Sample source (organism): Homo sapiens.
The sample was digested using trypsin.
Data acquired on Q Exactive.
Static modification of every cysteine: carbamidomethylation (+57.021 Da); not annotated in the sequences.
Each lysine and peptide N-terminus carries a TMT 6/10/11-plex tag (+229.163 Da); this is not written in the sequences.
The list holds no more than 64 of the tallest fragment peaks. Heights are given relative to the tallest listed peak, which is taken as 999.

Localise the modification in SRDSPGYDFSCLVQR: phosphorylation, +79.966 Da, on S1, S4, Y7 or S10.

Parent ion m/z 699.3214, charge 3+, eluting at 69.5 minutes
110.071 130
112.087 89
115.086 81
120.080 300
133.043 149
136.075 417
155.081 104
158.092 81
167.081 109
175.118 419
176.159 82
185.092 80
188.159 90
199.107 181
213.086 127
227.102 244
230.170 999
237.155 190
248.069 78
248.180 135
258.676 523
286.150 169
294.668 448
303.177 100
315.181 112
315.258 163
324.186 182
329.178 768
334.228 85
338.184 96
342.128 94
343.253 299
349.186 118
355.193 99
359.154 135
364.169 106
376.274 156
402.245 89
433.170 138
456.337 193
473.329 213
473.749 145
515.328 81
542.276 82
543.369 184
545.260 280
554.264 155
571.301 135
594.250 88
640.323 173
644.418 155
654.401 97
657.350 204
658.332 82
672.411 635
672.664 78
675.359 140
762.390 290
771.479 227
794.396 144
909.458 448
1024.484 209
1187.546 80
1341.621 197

The position is S4, as in SRDS(+79.97)PGYDFSCLVQR. A modification at S4 accounts for b2^2 at 237.155 and b3^2 at 294.668, whereas one at S1 does not. What is seen for y9 at 1187.546 and y11 at 1341.621 fits S4 and does not fit Y7. Ion evidence (y6 at 762.390, y7 at 909.458 and y8 at 1024.484) fits S4, not S10.

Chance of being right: 0.99
Fragment annotation:
ion	m/z
whole tag	230.170
b4-H3PO4^2	329.178
y7	909.458
b3^2	294.668
y1	175.118
Imm-Y	136.075
Imm-F	120.080
y6	762.390
b8-H3PO4^2	545.260
y8	1024.484
b4-H3PO4	657.350
y11	1341.621
b2^2	237.155
y2-NH3	286.150
Imm-C(cam)	133.043
y5	675.359
int PGYD	433.170
b3-NH3	571.301
int PG	155.081
y2	303.177
y5^2	338.184
y3	402.245
Imm-R-NH3	112.087
b8^2	594.250
y5-NH3	658.332
y4	515.328
y1-NH3	158.092
y9	1187.546
int SC	248.069